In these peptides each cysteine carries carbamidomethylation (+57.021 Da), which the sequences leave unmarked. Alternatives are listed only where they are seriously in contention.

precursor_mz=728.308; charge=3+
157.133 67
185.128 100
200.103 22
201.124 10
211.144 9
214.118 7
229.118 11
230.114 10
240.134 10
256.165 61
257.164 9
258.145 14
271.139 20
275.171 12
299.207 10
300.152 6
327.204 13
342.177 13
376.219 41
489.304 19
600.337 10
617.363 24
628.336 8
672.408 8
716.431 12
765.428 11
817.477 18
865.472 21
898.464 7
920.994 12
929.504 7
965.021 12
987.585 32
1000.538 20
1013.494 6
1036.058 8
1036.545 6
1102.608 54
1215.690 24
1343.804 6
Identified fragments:
229.12,b2
300.15,b3
201.12,a2
Best candidate: VEAIFFCPHTAADNCDCR
Confidence: tentative, 60%
Other contenders: something unlisted - tentative, 40%

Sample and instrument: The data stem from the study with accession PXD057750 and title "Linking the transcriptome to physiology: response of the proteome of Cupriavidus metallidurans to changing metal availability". Species of origin: Cupriavidus metallidurans CH34. Recorded for this sample: medium: Tris-buffered mineral salt medium with sodium gluconate. Proteolytic enzyme: trypsin. Instrument: Orbitrap Exploris 480 (fragmentation by HCD).